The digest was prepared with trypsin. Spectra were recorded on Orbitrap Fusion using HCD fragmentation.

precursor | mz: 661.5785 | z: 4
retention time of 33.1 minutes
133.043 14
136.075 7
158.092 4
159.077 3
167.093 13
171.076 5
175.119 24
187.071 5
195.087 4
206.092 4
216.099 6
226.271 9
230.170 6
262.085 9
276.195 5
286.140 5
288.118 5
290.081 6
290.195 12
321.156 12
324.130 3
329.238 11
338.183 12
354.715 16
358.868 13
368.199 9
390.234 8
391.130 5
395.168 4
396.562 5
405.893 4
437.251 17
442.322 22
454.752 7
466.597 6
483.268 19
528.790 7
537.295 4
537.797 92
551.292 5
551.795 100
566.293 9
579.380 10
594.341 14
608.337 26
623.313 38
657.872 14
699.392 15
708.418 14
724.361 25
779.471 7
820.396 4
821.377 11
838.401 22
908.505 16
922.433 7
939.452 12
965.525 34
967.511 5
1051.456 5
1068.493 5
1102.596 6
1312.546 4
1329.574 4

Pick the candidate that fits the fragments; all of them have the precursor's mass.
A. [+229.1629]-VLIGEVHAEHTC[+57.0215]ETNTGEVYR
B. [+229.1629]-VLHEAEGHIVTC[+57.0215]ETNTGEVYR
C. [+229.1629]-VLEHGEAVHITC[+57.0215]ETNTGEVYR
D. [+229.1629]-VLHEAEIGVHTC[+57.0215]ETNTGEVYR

Answer: B

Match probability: 99%
Interpreted peaks: 133.043 -> immonium C(cam), 136.075 -> immonium Y, 158.092 -> y1-NH3, 159.077 -> TG internal, 167.093 -> GH-CO internal, 175.119 -> y1, 187.071 -> EG internal, 195.087 -> GH internal, 216.099 -> TN internal, 230.170 -> cleaved tag, 262.085 -> TC[+57.0215] internal, 286.140 -> GEV internal, 288.118 -> TGE internal, 290.081 -> C[+57.0215]E internal, 290.195 -> b3^2, 321.156 -> y2-NH3, 324.130 -> EGH internal, 329.238 -> b1, 338.183 -> y2, 354.715 -> b4^2, 368.199 -> b8^3, 390.234 -> b5^2, 391.130 -> TC[+57.0215]E internal, 395.168 -> AEGH internal, 405.893 -> b9^3, 437.251 -> y3, 442.322 -> b2, 454.752 -> b6^2, 483.268 -> b7^2, 551.795 -> b8^2, 566.293 -> y4, 579.380 -> b3, 608.337 -> b9^2, 623.313 -> y5, 657.872 -> b10^2, 699.392 -> b11-H2O^2, 708.418 -> b4, 724.361 -> y6, 820.396 -> y7-H2O, 821.377 -> y7-NH3, 838.401 -> y7, 908.505 -> b6, 922.433 -> y8-NH3, 939.452 -> y8, 965.525 -> b7, 1068.493 -> y9, 1312.546 -> y11-NH3, 1329.574 -> y11